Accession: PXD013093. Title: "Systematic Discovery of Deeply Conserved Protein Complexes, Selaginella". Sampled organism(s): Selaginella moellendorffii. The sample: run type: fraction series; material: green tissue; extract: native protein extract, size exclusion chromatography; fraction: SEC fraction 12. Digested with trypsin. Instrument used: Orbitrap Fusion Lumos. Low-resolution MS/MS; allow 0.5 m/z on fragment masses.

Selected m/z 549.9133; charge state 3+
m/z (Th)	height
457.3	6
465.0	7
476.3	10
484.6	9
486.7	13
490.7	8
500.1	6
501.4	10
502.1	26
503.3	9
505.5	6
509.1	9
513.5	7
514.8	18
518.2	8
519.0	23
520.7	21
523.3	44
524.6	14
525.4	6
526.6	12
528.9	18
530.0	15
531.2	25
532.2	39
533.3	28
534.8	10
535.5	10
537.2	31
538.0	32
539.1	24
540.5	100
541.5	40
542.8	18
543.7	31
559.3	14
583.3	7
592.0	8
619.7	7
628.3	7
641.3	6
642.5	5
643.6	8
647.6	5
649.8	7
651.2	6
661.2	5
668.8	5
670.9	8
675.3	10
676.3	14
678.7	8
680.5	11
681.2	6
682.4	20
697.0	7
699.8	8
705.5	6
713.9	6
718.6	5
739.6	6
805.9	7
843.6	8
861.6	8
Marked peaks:
y8 2+	484.6
b8 2+	486.7
y5-NH3	531.2
y6	676.3
Call: HLENGEYEQANSEK
Estimated confidence: 0.85
Alternatives: none of these (confidence 0.15)
PTMs: none | Mass error: +0.5 ppm | Intensity explained: 7% | Measured neutral mass: 1646.718 Da | Order taken from the database: H1-E6, Y7-E8, Q9-K14